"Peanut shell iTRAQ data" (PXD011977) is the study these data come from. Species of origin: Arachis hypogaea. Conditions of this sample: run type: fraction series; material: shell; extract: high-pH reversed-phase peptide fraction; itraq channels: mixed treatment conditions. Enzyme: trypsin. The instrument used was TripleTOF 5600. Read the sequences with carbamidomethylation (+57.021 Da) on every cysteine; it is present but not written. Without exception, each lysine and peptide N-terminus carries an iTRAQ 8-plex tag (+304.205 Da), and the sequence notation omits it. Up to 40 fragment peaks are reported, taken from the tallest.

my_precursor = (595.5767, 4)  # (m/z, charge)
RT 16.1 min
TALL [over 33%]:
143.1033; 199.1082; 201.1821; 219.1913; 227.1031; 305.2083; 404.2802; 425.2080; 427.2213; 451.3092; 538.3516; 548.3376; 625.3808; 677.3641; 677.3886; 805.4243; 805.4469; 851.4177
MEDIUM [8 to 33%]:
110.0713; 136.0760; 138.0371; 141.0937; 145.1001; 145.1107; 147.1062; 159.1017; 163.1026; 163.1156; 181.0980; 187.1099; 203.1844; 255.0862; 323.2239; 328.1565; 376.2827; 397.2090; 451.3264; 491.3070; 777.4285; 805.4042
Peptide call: VSGEQPPETPTIDVSSK (99%)
Modifications: only the fixed ones
Monoisotopic mass: 2378.2790 Da
Explained intensity: 37%
Cleavages seen: 8 of 16
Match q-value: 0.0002
Organism: Arachis hypogaea
Interpreted peaks:
a(1): 376.2827
b(1): 404.2802
int. PPET: 425.2080
int. PTID: 427.2213
y(1): 451.3264
b(2): 491.3070
y(2): 538.3516
b(3): 548.3376
y(3): 625.3808
b(4): 677.3886
b(5): 805.4469